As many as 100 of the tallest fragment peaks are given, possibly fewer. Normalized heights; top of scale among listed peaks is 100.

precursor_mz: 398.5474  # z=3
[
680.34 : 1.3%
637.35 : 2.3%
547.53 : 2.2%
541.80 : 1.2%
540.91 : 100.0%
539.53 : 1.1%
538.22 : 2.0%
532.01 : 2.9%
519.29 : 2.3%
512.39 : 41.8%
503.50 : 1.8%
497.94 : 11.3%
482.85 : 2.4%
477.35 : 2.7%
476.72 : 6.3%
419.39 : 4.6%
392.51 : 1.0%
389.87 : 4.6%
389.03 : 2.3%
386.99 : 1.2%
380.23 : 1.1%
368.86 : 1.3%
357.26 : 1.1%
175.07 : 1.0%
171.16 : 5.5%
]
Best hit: IGADTVVHPER
Confidence: 0.99
Alternative assignments: none in contention
Modified residues: none; Error: +0.3 ppm; Explained intensity: 80%; Bonds covered: 5 of 10; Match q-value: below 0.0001; Source protein: Uncharacterized protein (NWMN_0954, A0A0H3K7D4); Residues: 112-122
Annotated peaks: 171.16 -> b2, 419.39 -> y7++, 476.72 -> y8++, 512.39 -> y9++, 532.01 -> y10-H2O++, 540.91 -> y10++, 637.35 -> y5

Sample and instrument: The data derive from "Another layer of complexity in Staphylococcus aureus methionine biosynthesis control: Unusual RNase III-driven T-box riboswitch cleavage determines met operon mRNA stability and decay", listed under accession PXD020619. Organism: Staphylococcus aureus subsp. aureus str. Newman. Conditions of this sample: strain: Newman; material: cells; medium: chemically defined medium without methionine; treatment: methionine addition after methionine deprivation; dose: 10 mM methionine; time: 240 min after methionine addition; method: Orbitrap Elite, label-free. Proteolysis: trypsin. The method of fragmentation was CID. Fragment m/z values are accurate only to about 0.5.